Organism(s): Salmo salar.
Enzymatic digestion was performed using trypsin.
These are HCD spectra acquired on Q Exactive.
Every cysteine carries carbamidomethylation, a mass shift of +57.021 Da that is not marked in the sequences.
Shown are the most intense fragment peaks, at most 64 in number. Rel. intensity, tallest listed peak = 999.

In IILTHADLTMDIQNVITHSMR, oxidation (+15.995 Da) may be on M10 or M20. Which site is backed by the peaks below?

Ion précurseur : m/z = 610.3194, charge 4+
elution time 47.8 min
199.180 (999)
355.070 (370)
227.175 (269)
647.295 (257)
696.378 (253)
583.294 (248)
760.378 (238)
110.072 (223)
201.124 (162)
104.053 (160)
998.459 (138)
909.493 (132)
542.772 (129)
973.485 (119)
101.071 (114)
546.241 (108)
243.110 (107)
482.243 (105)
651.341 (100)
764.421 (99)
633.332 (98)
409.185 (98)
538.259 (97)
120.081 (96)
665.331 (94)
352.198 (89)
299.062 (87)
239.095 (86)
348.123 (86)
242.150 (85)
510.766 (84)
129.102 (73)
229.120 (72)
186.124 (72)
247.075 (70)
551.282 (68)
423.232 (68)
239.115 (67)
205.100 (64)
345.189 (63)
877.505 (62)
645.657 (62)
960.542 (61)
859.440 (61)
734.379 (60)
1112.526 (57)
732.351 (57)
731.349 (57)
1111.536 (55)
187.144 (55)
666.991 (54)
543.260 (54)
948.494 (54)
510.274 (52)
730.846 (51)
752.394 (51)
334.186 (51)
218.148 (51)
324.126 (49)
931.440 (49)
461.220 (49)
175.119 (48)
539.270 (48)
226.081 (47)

IILTHADLTMDIQNVITHSM(ox)R, modified at M20. The ions y5 at 647.295, y6 at 760.378 and y8 at 973.485 fit M20 and not M10.

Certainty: near certain, 99%
Ions assigned:
101.071  imm Q
104.053  imm M
110.072  imm H
175.119  y1
199.180  a2
205.100  y3++
227.175  b2
239.115  internal TH
242.150  internal IQ
243.110  internal QN
247.075  internal MD
334.186  internal LTH-H2O
345.189  y3-CH4SO
348.123  internal TMD
352.198  internal LTH
409.185  y3
423.232  internal LTHA
482.243  y4-CH4SO
542.772  y9-NH3++
546.241  y4
551.282  y9++
583.294  y5-CH4SO
633.332  y11-CH4SO++
647.295  y5
665.331  y11++
696.378  y6-CH4SO
730.846  y12++
731.349  y12++ iso1
760.378  y6
764.421  b7
859.440  y7
877.505  b8
909.493  y8-CH4SO
960.542  b9-H2O
973.485  y8